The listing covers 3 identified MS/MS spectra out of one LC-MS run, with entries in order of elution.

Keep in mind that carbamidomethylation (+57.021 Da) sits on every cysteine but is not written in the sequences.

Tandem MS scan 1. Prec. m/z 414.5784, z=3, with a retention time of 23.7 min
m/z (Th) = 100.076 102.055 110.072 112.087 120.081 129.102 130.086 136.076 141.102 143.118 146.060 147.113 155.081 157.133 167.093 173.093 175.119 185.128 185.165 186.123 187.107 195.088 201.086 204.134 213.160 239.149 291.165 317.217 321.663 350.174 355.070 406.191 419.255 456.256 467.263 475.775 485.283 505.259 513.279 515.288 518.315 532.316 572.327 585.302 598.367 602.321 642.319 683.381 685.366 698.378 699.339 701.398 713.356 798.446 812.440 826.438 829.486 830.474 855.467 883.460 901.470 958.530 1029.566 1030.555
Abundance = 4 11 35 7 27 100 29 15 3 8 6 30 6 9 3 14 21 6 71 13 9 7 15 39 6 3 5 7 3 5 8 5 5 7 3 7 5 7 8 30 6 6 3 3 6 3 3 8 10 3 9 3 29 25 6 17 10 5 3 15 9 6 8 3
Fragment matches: 147.11 (y1) | 204.13 (y2) | 317.22 (y3) | 829.49 (y7) | 958.53 (y8) | 1029.57 (y9) | 515.29 (y9 2+) | 213.16 (b2) | 129.10 (y1-H2O) | 130.09 (y1-NH3) | 186.12 (y2-H2O) | 187.11 (y2-NH3) | 185.17 (a2) | 456.26 (int(AEVR)) | 513.28 (int(VREQ)) | 102.06 (immonium E) | 112.09 (immonium R-NH3)
Proposed sequence: VIAEVREQLGK [very strong, 99%]
Observed mass: 1240.713 Da; Stretches of unproven order: V1-I2, V5-Q8

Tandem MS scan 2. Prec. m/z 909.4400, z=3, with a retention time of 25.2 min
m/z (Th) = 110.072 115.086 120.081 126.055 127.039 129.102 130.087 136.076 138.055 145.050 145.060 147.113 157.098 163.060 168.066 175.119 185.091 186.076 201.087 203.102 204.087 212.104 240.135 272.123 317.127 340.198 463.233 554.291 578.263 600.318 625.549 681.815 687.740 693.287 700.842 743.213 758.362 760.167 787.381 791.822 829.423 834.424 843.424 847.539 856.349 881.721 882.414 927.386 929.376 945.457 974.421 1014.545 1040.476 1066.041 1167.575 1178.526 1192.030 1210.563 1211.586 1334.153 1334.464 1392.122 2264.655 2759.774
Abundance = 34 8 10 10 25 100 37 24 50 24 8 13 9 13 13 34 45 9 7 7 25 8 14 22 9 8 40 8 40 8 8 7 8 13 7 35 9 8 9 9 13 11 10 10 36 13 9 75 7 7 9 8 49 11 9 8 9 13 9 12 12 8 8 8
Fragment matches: 147.11 (y1) | 463.23 (y4) | 578.26 (y5) | 693.29 (y6) | 856.35 (y7) | 927.39 (y8) | 1040.48 (y9) | 1210.56 (y11) | 203.10 (b2) | 700.84 (b13 2+) | 758.36 (b14 2+) | 843.42 (b16 2+) | 129.10 (y1-H2O) | 130.09 (y1-NH3) | 185.09 (b2-H2O) | 272.12 (b3-H2O) | 834.42 (b16-H2O 2+) | 317.13 (int(CGV)) | 340.20 (int(PNK)) | 136.08 (immonium Y)
Proposed sequence: TTSPNKGKEKEAEDGIIAYDDCGVK with an M+1 precursor [strong, 90%]
Observed mass: 2725.298 Da (M+1 peak); Stretches of unproven order: S3-E13, G15-I16, C22-V24

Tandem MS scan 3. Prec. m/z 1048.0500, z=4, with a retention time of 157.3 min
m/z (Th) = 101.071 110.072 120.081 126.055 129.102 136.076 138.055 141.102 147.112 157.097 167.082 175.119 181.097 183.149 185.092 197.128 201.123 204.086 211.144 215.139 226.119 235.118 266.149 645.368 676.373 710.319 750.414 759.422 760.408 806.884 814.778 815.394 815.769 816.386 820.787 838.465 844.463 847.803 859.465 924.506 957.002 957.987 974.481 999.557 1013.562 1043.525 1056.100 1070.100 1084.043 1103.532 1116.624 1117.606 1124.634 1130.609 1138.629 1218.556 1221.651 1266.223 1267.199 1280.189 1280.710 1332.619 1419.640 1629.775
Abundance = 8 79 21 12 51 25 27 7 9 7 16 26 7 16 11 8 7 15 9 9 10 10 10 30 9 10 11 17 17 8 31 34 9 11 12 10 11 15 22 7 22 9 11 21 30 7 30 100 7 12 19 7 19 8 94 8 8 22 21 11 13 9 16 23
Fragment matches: 175.12 (y1) | 645.37 (y5) | 760.41 (y6) | 859.47 (y7) | 974.48 (y8) | 1103.53 (y9) | 1218.56 (y10) | 1332.62 (y11) | 1419.64 (y12) | 710.32 (y12 2+) | 1629.78 (y14) | 815.39 (y14 2+) | 1116.62 (b9) | 750.41 (b12 2+) | 957.00 (b16 2+) | 1013.56 (b17 2+) | 1070.10 (b18 2+) | 1138.63 (b19 2+) | 759.42 (b19 3+) | 820.79 (b21 3+) | 1280.19 (b22 2+) | 806.88 (y14-NH3 2+) | 1221.65 (b21-H2O 2+) | 1043.53 (parent-NH3 4+) | 157.10 (int(PS-CO)) | 167.08 (int(PS-H2O)) | 183.15 (int(PI-CO)) | 185.09 (int(PS)) | 197.13 (int(VP)) | 201.12 (int(IS)) | 211.14 (int(PI)) | 235.12 (int(HP)) | 110.07 (immonium H) | 120.08 (immonium F)
Proposed sequence: IKLEAERFENLREIGNLLHPSVPISNDEDVDNKVER with an M+1 precursor [strong, 90%]
Observed mass: 4188.171 Da (M+1 peak); Stretches of unproven order: I1-E9, N10-R12, E13-N16, P20-S21, P23-I24, N32-E35

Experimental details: Sample from Homo sapiens. Sample conditions: material: primary fibroblasts; treatment: interleukin 1-beta; extract: cytoplasmic fraction; method: Q Exactive, data-dependent, label-free. The digestion used trypsin. Ion dissociation was performed by HCD.